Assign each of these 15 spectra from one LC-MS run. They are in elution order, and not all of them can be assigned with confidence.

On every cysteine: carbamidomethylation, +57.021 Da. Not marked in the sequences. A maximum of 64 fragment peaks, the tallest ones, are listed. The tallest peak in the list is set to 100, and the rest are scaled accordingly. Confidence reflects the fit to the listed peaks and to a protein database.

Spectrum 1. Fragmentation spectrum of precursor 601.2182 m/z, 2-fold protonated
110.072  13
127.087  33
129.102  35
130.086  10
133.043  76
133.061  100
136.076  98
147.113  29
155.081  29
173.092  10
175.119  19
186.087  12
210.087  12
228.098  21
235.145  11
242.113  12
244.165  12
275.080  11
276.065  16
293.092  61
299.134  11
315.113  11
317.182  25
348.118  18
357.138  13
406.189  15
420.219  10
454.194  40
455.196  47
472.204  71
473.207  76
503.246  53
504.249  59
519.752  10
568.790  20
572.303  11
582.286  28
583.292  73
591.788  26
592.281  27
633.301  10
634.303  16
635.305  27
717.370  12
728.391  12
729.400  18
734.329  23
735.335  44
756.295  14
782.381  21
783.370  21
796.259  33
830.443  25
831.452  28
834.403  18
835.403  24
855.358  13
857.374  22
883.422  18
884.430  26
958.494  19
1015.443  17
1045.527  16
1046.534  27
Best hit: ATCCSTDLCN
Assignment confidence: favoured
Fragment assignments:
133.061 → y1
293.092 → y2
173.092 → b2
796.259 → b7
275.080 → y2-H2O
276.065 → y2-NH3
155.081 → b2-H2O
315.113 → b3-H2O
133.043 → immonium C(cam)

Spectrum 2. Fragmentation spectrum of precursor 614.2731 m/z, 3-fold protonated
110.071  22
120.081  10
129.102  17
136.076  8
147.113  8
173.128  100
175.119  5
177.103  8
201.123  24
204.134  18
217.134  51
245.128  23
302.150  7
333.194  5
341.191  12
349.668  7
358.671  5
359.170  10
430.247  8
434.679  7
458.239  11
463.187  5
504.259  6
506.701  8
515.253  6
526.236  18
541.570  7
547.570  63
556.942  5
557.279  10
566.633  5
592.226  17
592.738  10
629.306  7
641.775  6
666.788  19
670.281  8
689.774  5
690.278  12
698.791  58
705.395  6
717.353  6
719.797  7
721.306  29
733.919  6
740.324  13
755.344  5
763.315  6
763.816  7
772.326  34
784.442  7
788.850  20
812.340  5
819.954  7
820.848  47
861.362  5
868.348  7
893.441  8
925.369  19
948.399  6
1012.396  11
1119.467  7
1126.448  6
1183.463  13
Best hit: SLPFGGVGNSGM(+15.99)GCYHGK
Assignment confidence: secure
Chemical formula: C78H117N23O25S2
Bond coverage: 15 of 17
Fragment assignments:
147.113 → y1
204.134 → y2
341.191 → y3
504.259 → y4
721.306 → y6
868.348 → y7
434.679 → y7++
925.369 → y8
463.187 → y8++
1012.396 → y9
506.701 → y9++
1126.448 → y10
1183.463 → y11
592.226 → y11++
641.775 → y12++
670.281 → y13++
698.791 → y14++
772.326 → y15++
820.848 → y16++
547.570 → y16+++
201.123 → b2
129.102 → y1-H2O
861.362 → y8-CH4SO
948.399 → y9-CH4SO
1119.467 → y11-CH4SO
666.788 → y14-CH4SO++
689.774 → y14-H2O++
690.278 → y14-NH3++
740.324 → y15-CH4SO++
763.315 → y15-H2O++
763.816 → y15-NH3++
788.850 → y16-CH4SO++
812.340 → y16-NH3++
173.128 → a2
217.134 → internal PF-CO
245.128 → internal PF
302.150 → internal PFG
359.170 → internal PFGG
458.239 → internal PFGGV
110.071 → immonium H
120.081 → immonium F
136.076 → immonium Y

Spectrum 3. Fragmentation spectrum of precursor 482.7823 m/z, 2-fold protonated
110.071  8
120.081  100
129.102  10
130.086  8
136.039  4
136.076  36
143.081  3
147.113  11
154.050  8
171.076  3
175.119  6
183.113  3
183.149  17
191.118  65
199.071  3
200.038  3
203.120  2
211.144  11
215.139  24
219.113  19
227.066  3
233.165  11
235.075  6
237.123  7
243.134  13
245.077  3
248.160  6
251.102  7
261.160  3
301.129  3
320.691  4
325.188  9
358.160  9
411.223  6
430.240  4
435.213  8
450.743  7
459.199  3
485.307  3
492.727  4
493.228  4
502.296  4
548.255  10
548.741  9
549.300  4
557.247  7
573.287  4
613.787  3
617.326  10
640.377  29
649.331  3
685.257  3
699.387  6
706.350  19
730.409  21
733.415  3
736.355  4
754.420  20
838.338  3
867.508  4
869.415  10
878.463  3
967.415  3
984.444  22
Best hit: PLNPLAPSR
Assignment confidence: secure
Chemical formula: C43H73N13O12
Bond coverage: 5 of 8
Fragment assignments:
175.119 → y1
430.240 → y4
640.377 → y6
320.691 → y6++
754.420 → y7
867.508 → y8
211.144 → b2
325.188 → b3
183.149 → a2

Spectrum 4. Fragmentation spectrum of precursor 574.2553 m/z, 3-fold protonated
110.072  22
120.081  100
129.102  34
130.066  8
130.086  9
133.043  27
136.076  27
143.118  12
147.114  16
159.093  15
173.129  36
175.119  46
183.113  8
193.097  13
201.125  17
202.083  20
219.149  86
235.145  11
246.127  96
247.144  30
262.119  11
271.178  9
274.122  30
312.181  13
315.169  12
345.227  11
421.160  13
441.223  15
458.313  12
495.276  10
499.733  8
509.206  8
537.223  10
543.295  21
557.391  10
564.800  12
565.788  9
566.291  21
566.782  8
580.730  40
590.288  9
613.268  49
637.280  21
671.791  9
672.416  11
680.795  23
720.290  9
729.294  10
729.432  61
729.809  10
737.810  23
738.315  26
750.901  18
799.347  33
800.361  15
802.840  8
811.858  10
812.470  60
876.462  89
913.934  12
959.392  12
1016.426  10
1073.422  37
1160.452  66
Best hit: VFNSLSGGCWGDEHR
Assignment confidence: secure
Chemical formula: C73H105N23O24S
Bond coverage: 11 of 14
Fragment assignments:
175.119 → y1
312.181 → y2
441.223 → y3
613.268 → y5
799.347 → y6
959.392 → y7
1073.422 → y9
537.223 → y9++
1160.452 → y10
580.730 → y10++
637.280 → y11++
680.795 → y12++
737.810 → y13++
247.144 → b2
671.791 → y12-H2O++
729.294 → y13-NH3++
802.840 → y14-NH3++
543.295 → b5-H2O
219.149 → a2
173.129 → internal SL-CO
183.113 → internal SL-H2O
201.125 → internal SL
202.083 → internal NS
262.119 → internal FN
315.169 → internal NSL
110.072 → immonium H
120.081 → immonium F
133.043 → immonium C(cam)
159.093 → immonium W
738.315 → y13++ isotope

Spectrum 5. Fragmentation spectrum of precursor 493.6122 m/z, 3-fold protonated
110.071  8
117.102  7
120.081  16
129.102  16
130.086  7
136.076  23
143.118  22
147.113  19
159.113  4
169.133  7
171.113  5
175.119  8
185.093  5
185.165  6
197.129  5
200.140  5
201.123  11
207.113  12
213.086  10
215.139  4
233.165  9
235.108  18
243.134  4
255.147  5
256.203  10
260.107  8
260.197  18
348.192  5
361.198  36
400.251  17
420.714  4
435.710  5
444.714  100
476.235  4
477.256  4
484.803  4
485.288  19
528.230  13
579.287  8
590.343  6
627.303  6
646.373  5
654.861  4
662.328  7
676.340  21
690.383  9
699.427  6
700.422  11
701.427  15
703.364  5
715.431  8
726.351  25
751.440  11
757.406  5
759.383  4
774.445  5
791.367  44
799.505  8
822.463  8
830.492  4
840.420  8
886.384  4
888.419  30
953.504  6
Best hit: VAELILHGQELEK
Assignment confidence: probable
Chemical formula: C66H111N17O21
Bond coverage: 7 of 12
Fragment assignments:
147.113 → y1
703.364 → y6
840.420 → y7
420.714 → y7++
953.504 → y8
477.256 → y8++
590.343 → y10++
654.861 → y11++
690.383 → y12++
171.113 → b2
129.102 → y1-H2O
130.086 → y1-NH3
143.118 → a2
110.071 → immonium H

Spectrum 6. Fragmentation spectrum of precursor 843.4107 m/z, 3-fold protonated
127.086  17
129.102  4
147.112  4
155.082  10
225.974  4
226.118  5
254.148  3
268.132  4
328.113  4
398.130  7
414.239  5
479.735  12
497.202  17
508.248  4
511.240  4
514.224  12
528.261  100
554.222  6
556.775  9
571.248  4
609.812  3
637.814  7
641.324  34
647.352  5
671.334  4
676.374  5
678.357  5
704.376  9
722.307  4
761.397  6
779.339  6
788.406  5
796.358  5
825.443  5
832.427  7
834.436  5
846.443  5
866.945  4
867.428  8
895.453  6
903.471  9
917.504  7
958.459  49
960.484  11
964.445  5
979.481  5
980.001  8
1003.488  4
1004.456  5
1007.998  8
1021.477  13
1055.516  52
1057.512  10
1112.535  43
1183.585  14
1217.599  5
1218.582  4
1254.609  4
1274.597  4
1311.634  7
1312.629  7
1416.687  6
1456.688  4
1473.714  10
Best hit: GADGNVGPAGPAGPVGAAGPP(+15.99)GFP(+15.99)GGP(+15.99)GPK
Assignment confidence: favoured
Fragment assignments:
147.112 → y1
414.239 → y4
641.324 → y7
788.406 → y8
958.459 → y10
479.735 → y10++
1055.516 → y11
528.261 → y11++
1112.535 → y12
556.775 → y12++
1183.585 → y13
1254.609 → y14
1311.634 → y15
866.945 → y20++
895.453 → y21++
979.481 → y23++
1007.998 → y24++
514.224 → b6
571.248 → b7
796.358 → b10
964.445 → b12
1021.477 → b13
1217.599 → b15
1274.597 → b16
1416.687 → b18
1473.714 → b19
129.102 → y1-H2O
398.130 → b5-NH3
497.202 → b6-NH3
554.222 → b7-NH3
722.307 → b9-NH3
779.339 → b10-NH3
1004.456 → b13-NH3
1456.688 → b19-NH3
127.086 → internal GP-CO
155.082 → internal GP
226.118 → internal GPA
254.148 → internal VGP
1312.629 → y15 isotope

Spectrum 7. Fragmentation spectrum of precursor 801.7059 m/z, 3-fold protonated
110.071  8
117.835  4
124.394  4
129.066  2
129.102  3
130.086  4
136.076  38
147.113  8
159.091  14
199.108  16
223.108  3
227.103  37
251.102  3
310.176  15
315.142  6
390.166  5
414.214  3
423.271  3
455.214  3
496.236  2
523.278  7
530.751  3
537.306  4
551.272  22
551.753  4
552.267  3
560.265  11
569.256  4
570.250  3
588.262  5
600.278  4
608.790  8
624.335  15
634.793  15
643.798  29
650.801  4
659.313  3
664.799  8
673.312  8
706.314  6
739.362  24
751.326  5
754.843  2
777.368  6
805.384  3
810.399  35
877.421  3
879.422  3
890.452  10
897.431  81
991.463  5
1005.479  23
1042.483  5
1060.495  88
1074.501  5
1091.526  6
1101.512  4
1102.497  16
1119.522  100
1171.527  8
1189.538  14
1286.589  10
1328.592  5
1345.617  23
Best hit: ALQDMSLSSPSSPPPMSM(+31.99)RHSK
Assignment confidence: outside chance
Fragment assignments:
147.113 → y1
777.368 → y6
1005.479 → y8
1102.497 → y9
551.753 → y9++
600.278 → y10++
1286.589 → y11
643.798 → y11++
879.422 → y16++
129.102 → y1-H2O
130.086 → y1-NH3
673.312 → y5-NH3
634.793 → y11-H2O++
110.071 → immonium H

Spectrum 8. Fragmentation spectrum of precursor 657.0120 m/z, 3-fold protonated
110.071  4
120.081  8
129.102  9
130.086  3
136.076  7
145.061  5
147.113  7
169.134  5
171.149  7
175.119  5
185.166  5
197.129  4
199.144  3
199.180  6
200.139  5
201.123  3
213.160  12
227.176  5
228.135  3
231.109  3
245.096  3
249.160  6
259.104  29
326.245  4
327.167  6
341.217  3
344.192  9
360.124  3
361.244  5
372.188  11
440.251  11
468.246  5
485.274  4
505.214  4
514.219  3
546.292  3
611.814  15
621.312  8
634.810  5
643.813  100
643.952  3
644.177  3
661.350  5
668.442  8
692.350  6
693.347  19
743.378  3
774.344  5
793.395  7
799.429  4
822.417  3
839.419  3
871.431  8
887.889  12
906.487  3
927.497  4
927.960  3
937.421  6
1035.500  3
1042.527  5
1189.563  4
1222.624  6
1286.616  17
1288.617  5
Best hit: SGNLLVVPM(+15.99)DGSHWVTIK
Assignment confidence: secure
Chemical formula: C88H141N23O26S
Bond coverage: 11 of 17
Fragment assignments:
147.113 → y1
361.244 → y3
1189.563 → y10
1286.616 → y11
643.813 → y11++
693.347 → y12++
799.429 → y14++
145.061 → b2
259.104 → b3
372.188 → b4
485.274 → b5
927.497 → b9
1042.527 → b10
129.102 → y1-H2O
130.086 → y1-NH3
1222.624 → y11-CH4SO
611.814 → y11-CH4SO++
634.810 → y11-H2O++
661.350 → y12-CH4SO++
468.246 → b5-NH3
231.109 → a3
344.192 → a4
169.134 → internal VP-CO
171.149 → internal VV-CO
185.166 → internal LV-CO
197.129 → internal VP
199.144 → internal VV
199.180 → internal LL-CO
200.139 → internal NL-CO
201.123 → internal VT
213.160 → internal LV
227.176 → internal LL
228.135 → internal NL
245.096 → internal PM(+15.99)
326.245 → internal LLV
341.217 → internal NLL
360.124 → internal PM(+15.99)D
110.071 → immonium H

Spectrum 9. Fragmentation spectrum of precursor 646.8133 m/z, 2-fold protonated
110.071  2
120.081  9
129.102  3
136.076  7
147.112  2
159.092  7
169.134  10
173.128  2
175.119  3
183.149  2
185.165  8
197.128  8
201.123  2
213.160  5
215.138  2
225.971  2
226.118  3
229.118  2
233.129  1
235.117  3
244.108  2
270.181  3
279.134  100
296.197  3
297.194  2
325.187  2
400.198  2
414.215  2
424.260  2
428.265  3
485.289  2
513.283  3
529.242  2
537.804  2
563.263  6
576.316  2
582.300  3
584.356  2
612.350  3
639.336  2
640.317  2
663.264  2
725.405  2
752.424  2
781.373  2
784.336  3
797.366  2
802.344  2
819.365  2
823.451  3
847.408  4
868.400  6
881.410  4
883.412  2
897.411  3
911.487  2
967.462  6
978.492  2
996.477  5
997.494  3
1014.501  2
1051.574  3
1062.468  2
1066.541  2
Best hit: VLGWGVEDGTPY
Assignment confidence: favoured
Fragment assignments:
279.134 → y2
213.160 → b2
270.181 → b3
513.283 → b5
612.350 → b6
663.264 → y6-H2O
996.477 → b10-H2O
185.165 → a2
485.289 → a5
584.356 → a6
201.123 → internal VE-CO
229.118 → internal VE
244.108 → internal GW
400.198 → internal GWGV
414.215 → internal LGWG
136.076 → immonium Y
159.092 → immonium W

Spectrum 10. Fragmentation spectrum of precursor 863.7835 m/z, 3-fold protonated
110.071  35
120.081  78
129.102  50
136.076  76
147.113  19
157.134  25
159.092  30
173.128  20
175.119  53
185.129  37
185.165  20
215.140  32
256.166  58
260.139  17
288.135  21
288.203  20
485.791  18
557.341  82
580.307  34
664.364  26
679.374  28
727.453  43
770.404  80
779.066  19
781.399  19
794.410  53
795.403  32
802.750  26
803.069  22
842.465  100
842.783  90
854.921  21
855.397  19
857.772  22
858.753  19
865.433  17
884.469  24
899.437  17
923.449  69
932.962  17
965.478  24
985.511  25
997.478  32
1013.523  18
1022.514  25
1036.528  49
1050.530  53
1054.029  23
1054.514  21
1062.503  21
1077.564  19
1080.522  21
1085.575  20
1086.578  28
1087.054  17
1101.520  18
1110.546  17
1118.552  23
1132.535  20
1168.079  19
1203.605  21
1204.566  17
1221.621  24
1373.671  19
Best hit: ALAVQLGM(+15.99)LDPDEIDKDGIPLTAR, carrying a sodium ion in place of a proton (+21.982 Da) at an undetermined site
Assignment confidence: probable
Fragment assignments:
175.119 → y1
557.341 → y5
727.453 → y7
842.465 → y8
485.791 → y9++
664.364 → y12++
770.404 → y14++
997.478 → y18++
1054.029 → y19++
185.129 → b2
256.166 → b3
1050.530 → b10
965.478 → y18-CH4SO++
865.433 → b16-H2O++
157.134 → a2
857.772 → parent-H2O+++

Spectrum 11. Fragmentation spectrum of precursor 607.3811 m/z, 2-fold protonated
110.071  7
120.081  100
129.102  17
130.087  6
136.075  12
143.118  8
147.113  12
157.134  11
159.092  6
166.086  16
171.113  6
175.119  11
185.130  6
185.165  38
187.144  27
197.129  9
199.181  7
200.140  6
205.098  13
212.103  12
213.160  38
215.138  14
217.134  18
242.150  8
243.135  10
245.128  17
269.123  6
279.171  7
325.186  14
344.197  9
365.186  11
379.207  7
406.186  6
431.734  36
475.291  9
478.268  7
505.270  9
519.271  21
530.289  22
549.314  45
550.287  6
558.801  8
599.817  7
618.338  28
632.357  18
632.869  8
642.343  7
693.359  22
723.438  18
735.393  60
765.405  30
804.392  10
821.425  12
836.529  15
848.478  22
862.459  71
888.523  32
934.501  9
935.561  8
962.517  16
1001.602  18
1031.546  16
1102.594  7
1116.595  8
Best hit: VLIGLDKPVLF
Assignment confidence: secure
Chemical formula: C60H100N12O14
Bond coverage: 6 of 10
Fragment assignments:
166.086 → y1
279.171 → y2
475.291 → y4
888.523 → y8
1001.602 → y9
213.160 → b2
836.529 → b8
185.165 → a2
120.081 → immonium F

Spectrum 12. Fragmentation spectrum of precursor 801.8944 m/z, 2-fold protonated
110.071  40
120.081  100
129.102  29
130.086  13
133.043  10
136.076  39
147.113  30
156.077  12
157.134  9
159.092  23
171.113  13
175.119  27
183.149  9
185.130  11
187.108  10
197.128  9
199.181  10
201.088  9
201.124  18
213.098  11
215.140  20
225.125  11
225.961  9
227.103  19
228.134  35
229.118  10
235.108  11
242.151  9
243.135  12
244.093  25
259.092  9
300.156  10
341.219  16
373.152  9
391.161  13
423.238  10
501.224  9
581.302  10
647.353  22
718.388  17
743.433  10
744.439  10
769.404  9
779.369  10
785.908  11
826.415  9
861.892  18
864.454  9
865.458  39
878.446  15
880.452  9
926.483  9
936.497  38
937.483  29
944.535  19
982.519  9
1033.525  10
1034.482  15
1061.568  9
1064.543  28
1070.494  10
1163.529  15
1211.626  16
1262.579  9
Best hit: ENFFQAFAPVFER with an M+1 precursor
Assignment confidence: secure
Chemical formula: C77H104N18O20
Bond coverage: 8 of 12
Fragment assignments:
175.119 → y1
647.353 → y5
718.388 → y6
865.458 → y7
936.497 → y8
1064.543 → y9
1211.626 → y10
244.093 → b2
391.161 → b3
373.152 → b3-H2O
1034.482 → b9-H2O
120.081 → immonium F

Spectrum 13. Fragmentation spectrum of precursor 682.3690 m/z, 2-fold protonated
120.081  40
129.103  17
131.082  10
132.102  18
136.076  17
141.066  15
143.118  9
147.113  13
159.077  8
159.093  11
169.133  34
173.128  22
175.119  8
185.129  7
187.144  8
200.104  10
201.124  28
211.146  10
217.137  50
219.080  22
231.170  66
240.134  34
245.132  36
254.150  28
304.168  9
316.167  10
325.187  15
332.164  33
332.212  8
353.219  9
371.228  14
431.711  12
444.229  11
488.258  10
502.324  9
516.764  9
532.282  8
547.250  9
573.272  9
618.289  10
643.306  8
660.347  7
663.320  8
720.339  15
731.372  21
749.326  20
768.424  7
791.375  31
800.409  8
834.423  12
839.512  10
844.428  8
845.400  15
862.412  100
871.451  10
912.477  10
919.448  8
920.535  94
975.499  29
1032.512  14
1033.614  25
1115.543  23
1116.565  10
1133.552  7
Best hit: LMAQEFAALGTVL
Assignment confidence: secure
Chemical formula: C62H102N14O18S
Bond coverage: 11 of 12
Fragment assignments:
132.102 → y1
231.170 → y2
502.324 → y5
245.132 → b2
316.167 → b3
444.229 → b4
573.272 → b5
720.339 → b6
791.375 → b7
862.412 → b8
975.499 → b9
1032.512 → b10
371.228 → y4-H2O
1115.543 → b11-H2O
217.137 → a2
834.423 → a8
131.082 → internal GT-CO
141.066 → internal GT-H2O
159.077 → internal GT
173.128 → internal TV-CO
185.129 → internal AL
200.104 → internal AQ
201.124 → internal TV
120.081 → immonium F

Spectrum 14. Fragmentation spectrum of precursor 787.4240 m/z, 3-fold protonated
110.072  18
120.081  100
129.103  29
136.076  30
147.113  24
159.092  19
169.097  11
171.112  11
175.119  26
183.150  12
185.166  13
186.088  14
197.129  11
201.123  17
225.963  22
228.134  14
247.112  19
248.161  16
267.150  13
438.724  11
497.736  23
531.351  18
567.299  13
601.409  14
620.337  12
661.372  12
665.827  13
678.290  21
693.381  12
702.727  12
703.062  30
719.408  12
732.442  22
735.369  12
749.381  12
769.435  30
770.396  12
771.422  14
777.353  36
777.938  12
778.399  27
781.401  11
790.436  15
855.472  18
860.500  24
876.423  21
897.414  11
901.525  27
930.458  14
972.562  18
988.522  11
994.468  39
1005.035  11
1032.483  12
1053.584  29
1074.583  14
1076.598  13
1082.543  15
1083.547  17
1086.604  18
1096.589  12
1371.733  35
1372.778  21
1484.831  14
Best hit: M(+15.99)GSSWIVVLN(+0.98)GLNALQEGLLTK
Assignment confidence: probable
Chemical formula: C105H174N26O33S
Bond coverage: 10 of 21
Fragment assignments:
147.113 → y1
248.161 → y2
531.351 → y5
901.525 → y8
972.562 → y9
1086.604 → y10
1371.733 → y13
1484.831 → y14
678.290 → b6
777.353 → b7
876.423 → b8
129.103 → y1-H2O
771.422 → y7-NH3
620.337 → y12-NH3++
781.401 → parent-H2O+++
159.092 → immonium W

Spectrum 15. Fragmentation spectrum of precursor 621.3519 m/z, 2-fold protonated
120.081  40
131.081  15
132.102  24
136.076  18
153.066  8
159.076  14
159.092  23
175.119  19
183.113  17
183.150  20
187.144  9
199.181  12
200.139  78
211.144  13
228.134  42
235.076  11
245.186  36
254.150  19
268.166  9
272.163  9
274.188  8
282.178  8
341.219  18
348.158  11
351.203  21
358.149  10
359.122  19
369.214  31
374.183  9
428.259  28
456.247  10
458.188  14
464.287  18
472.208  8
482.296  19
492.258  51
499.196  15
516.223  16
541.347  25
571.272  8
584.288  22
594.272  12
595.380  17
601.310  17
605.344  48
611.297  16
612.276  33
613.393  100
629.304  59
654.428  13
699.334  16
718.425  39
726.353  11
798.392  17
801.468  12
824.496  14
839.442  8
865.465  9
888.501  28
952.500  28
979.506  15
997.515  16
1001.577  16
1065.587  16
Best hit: SAGWNIPIGTLL
Assignment confidence: uncertain
Runners-up: SAGWNIPIGTLI (uncertain)
Fragment assignments (top candidate):
132.102 → y1
245.186 → y2
613.393 → y6
159.076 → b2
516.223 → b5
629.304 → b6
726.353 → b7
839.442 → b8
997.515 → b10
595.380 → y6-H2O
499.196 → b5-NH3
611.297 → b6-H2O
612.276 → b6-NH3
979.506 → b10-H2O
131.081 → a2
601.310 → a6
268.166 → internal PIG
358.149 → internal GWN
369.214 → internal PIGT
482.296 → internal PIGTL
159.092 → immonium W

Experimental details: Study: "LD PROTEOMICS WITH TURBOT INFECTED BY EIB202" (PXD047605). The sample originates from Scophthalmus maximus. The protease used was trypsin. Acquisition: HCD on Q Exactive HF.